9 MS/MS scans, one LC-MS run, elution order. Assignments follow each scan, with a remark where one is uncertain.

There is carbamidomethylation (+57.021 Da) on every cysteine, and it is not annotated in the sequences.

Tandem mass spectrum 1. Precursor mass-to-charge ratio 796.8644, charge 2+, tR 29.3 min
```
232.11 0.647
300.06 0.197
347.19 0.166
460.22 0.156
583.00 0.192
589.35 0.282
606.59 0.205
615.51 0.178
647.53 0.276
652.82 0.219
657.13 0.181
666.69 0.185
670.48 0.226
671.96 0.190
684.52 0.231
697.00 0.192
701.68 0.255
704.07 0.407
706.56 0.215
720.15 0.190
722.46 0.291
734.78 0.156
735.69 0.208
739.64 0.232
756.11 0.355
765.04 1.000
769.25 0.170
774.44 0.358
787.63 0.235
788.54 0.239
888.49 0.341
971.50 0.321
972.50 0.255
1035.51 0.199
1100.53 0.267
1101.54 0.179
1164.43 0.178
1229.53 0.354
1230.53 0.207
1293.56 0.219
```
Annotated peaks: y2 = 232.11, y3 = 347.19, y4 = 460.22, y5 = 589.35, y7 = 774.44, y8 = 888.49, y9 = 1035.51, y10 = 1164.43, y10^2 = 583.00, y11 = 1293.56, y11^2 = 647.53, y12^2 = 704.07, y13^2 = 739.64, b3 = 300.06, b11-17 = 1229.53, b11-17 isotope = 1230.53
Candidate sequences:
1) DAIEEM[+15.9949]NGKELDGR | 0.99
Calculated mass: 1591.7148 Da
Bond coverage: 11 of 13
Residues the ladder does not order: G8-K9, G13-R14

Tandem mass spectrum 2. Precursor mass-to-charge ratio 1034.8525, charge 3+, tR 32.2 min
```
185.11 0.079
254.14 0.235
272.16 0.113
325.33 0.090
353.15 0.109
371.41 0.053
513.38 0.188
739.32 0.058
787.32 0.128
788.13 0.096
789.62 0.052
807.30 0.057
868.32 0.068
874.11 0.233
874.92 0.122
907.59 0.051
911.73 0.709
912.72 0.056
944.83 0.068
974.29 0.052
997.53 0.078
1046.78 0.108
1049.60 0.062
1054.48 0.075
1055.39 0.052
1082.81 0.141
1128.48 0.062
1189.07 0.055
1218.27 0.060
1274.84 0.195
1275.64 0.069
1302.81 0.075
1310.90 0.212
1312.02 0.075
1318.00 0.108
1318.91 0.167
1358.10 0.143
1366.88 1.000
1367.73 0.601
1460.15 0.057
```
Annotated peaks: y24^2 = 1046.78, y25^2 = 1082.81, y28^2 = 1189.07, y31^2 = 1274.84, y32^2 = 1318.00, y33^2 = 1366.88, y33^3 = 911.73, y34^3 = 944.83, y35^2 = 1460.15, b2 = 185.11, b3 = 272.16, b4 = 371.41, y20-18^2 = 874.11, y28-18^3 = 787.32, b3-18 = 254.14, b4-18 = 353.15, y33-17^2 or y33-18^2 = 1358.10
Candidate sequences:
1) LASVPSGGGGGVAVASATSGGGGGGGASAAESKKEEK | 0.90
Calculated mass: 3101.5225 Da
Bond coverage: 8 of 36
Protein: Large ribosomal subunit protein P2y (RPP2B, Q9SLF7)
Taxon: Arabidopsis thaliana
Residues the ladder does not order: L1-A2, G10-V12, V14-K37

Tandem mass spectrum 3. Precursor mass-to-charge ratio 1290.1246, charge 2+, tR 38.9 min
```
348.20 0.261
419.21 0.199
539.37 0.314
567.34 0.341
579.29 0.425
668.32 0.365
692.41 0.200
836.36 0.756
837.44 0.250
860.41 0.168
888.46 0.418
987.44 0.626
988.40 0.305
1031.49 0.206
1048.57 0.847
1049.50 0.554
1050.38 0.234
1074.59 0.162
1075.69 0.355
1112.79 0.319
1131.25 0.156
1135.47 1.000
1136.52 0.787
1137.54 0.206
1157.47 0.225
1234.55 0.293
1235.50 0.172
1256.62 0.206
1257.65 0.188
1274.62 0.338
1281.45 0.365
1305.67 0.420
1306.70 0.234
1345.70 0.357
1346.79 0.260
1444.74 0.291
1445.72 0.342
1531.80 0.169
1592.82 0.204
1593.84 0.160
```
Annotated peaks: y4 = 348.20, y5 = 419.21, y6 = 579.29, y7 = 692.41, y9 = 836.36, y11 = 1048.57, y12 = 1135.47, y13 = 1234.55, y14 = 1305.67, y17 = 1592.82, y22^2 = 1075.69, b6 = 567.34, b7 = 668.32, b9 = 888.46, b10 = 987.44, b11 = 1074.59, b13 = 1274.62, b14 = 1345.70, b15 = 1444.74, b16 = 1531.80, y11-17 = 1031.49, b12-18 = 1157.47, b13-18 = 1256.62, a9 = 860.41, precursor-18^2 = 1281.45, y9 isotope = 837.44, b10 isotope = 988.40, y11 isotope = 1049.50, y12 isotope = 1136.52, y13 isotope = 1235.50, b13-18 isotope = 1257.65, y14 isotope = 1306.70, b14 isotope = 1346.79, y17 isotope = 1593.84
Candidate sequences:
1) STLAGHTGYVSTVAVSPDGSLCASGGK | 0.99
Calculated mass: 2578.2333 Da
Bond coverage: 15 of 26
Protein: Small ribosomal subunit protein RACK1z (RACK1A, O24456)
Taxon: Arabidopsis thaliana
Residues the ladder does not order: S1-G5, G8-Y9, T12-V13, P17-D18, G19-S20, S24-K27

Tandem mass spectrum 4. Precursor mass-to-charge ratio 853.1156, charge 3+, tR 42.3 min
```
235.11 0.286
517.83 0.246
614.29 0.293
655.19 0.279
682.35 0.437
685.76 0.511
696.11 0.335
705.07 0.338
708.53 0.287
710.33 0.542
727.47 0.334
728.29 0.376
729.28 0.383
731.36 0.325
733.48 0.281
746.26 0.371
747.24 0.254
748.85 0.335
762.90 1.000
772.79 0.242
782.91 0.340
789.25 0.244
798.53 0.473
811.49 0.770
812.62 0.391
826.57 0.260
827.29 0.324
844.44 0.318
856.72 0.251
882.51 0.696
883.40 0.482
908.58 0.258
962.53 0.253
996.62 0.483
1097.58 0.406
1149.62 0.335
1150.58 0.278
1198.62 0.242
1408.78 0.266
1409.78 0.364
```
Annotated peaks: y5 = 655.19, y7 = 811.49, y8 = 882.51, y14 = 1408.78, y14^2 = 705.07, y15^2 = 748.85, y20^3 = 685.76, b2 = 235.11, b11 = 1149.62, b15^2 = 731.36, b6-18 = 614.29, b8-18 = 844.44, b16-18^2 = 772.79, y7 isotope = 812.62, y8 isotope = 883.40, b11 isotope = 1150.58
Candidate sequences:
1) HPGVLKDDVTSPGGTTIAGVHELEK | 0.45
2) HPGVLKDDVTSPGGTTIAGVHEIEK | 0.45

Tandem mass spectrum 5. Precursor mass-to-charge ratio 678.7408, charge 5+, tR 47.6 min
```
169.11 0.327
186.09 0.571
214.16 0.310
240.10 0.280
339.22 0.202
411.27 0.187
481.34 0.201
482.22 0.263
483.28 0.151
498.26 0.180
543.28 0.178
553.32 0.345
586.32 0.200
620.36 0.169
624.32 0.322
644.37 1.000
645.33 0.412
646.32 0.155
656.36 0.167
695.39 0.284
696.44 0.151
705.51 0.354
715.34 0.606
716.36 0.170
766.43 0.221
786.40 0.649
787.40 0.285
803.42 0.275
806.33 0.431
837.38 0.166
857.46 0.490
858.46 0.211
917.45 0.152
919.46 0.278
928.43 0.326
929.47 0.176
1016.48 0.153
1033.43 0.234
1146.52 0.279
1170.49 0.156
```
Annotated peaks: y6 = 644.37, y7 = 715.34, y8 = 786.40, y9 = 857.46, y10 = 928.43, y14 = 1170.49, y17^2 = 705.51, b2 = 214.16, b5 = 543.28, b6 = 656.36, b7 = 803.42, b8 = 917.45, b9 = 1016.48, a2 = 186.09, y6 isotope = 645.33, y7 isotope = 716.36, y8 isotope = 787.40, y9 isotope = 858.46, y10 isotope = 929.47
Candidate sequences:
1) NVTDLIM[+15.9949]NVGAGGGGGAPVAAAAPAAGGGAAAAAPAAEEK | 0.90
Calculated mass: 3388.6681 Da
Bond coverage: 13 of 39
Residues the ladder does not order: N1-V2, T3-L5, G10-A23, P24-A26, G27-A30, P35-K40

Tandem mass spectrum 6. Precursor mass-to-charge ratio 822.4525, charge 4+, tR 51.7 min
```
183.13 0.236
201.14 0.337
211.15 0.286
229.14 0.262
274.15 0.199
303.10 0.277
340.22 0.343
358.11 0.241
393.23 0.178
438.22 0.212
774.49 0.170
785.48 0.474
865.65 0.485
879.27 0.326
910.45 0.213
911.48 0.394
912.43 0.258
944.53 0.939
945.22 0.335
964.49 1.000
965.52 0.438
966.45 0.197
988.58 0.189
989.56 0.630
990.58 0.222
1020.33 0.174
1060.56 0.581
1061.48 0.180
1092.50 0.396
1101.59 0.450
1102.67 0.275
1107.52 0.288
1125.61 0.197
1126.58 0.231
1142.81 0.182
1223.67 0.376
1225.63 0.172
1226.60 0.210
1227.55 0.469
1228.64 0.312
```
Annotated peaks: y8 = 964.49, y9 = 1092.50, y15^2 = 865.65, y20^2 = 1107.52, y21^2 = 1142.81, y27^3 = 944.53, b2 = 229.14, b3 = 358.11, b2-18 = 211.15, b3-18 = 340.22, a2 = 201.14, y29^3 or y18-18^2 = 1020.33, y8 isotope = 965.52
Candidate sequences:
1) EVEVPVVGGHAGVTILPLLSQVKPPCSFTQK | 0.90
Calculated mass: 3285.7795 Da
Bond coverage: 8 of 30
Residues the ladder does not order: E1-V2, P5-H10, G12-L16, P17-V22, P24-K31

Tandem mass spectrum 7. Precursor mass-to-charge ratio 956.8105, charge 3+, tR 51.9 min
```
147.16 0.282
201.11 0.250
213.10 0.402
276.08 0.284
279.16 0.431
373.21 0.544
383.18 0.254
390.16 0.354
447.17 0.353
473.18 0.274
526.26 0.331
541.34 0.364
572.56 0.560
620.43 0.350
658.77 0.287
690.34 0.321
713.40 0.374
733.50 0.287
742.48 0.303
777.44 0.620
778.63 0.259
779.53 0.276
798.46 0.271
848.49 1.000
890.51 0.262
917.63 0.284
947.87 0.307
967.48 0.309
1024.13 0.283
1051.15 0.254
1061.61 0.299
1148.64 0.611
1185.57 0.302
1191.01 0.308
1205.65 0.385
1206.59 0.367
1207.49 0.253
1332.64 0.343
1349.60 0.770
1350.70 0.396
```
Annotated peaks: y1 = 147.16, y5 = 620.43, y6 = 733.50, y7 = 848.49, y9 = 1061.61, y10 = 1148.64, y11 = 1205.65, y13 = 1349.60, y22^2 = 1185.57, b2 = 213.10, b9 = 917.63, y11 isotope = 1206.59, y13 isotope = 1350.70
Candidate sequences:
1) LVAESICSGIFNDLGSGSNVDICVITK | 0.90
Calculated mass: 2867.4045 Da
Bond coverage: 11 of 26
Residues the ladder does not order: L1-V2, A3-S5, I6-G9, I10-L14, G15-S16, N19-V20, C23-T26

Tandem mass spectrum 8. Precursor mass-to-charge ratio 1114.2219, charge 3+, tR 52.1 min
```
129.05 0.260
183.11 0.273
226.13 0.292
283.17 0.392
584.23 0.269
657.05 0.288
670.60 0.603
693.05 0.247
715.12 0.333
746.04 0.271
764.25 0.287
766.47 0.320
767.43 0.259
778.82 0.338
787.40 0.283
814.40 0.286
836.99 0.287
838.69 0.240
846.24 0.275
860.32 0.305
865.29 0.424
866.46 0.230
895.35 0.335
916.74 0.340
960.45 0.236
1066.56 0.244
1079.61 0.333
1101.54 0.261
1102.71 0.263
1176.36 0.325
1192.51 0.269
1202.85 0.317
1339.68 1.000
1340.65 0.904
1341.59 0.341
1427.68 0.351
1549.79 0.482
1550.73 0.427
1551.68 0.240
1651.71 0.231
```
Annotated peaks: y7 = 766.47, y8 = 865.29, y10 = 1079.61, y12 = 1339.68, y12^2 = 670.60, y14 = 1549.79, b3 = 283.17, b6 = 584.23, b8 = 814.40, b14^2 = 746.04, b16^2 = 846.24, b15-18^2 = 787.40, b16-18^2 = 836.99, y8 isotope = 866.46, y12 isotope = 1340.65, y14 isotope = 1550.73
Candidate sequences:
1) GPKPGFMVEGM[+15.9949]TLETVTPIPYDVVNDLKGGY | 0.85
Calculated mass: 3339.6407 Da
Bond coverage: 10 of 30
Residues the ladder does not order: G1-K3, P4-F6, M7-V8, E9-E14, T15-V16, P18-I19, P20-Y21, D22-V23, N25-Y31

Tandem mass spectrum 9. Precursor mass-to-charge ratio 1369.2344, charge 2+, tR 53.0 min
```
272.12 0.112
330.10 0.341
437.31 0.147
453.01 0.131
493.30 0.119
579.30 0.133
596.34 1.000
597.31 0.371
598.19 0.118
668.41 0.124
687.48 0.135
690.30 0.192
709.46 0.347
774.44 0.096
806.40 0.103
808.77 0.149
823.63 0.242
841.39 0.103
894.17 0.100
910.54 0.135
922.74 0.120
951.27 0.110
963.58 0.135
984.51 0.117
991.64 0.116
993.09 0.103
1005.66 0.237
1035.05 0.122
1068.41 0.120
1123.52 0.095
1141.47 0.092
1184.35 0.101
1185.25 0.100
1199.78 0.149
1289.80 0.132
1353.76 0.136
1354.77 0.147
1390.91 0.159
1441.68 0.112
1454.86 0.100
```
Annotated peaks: y2 = 272.12, y6 = 596.34, y7 = 709.46, y13 = 1353.76, y14 = 1454.86, y19^2 = 1005.66, b8 = 841.39, b14 = 1441.68, y6-17 = 579.30, b8-18 = 823.63, y6 isotope = 597.31
Candidate sequences:
1) GFLGQPQLEEALTGM[+15.9949]DLVIIPAGVPR | 0.90
Calculated mass: 2736.4520 Da
Bond coverage: 8 of 25
Residues the ladder does not order: G1-Q7, E9-L12, M15-I19, P21-V24, P25-R26

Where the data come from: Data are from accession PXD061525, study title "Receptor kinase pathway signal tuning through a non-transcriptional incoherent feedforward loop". The sample originates from Arabidopsis thaliana. Sample details: treatment: CLE45 peptide; material: roots; dose: 20 nM; time: 3 h treatment; extract: anti-GFP immunoprecipitate, gel lane 15-250 kDa. The peptides result from digestion with trypsin. The spectra were recorded on Orbitrap Fusion. Fragments were measured at unit resolution, so match them within 0.5 m/z.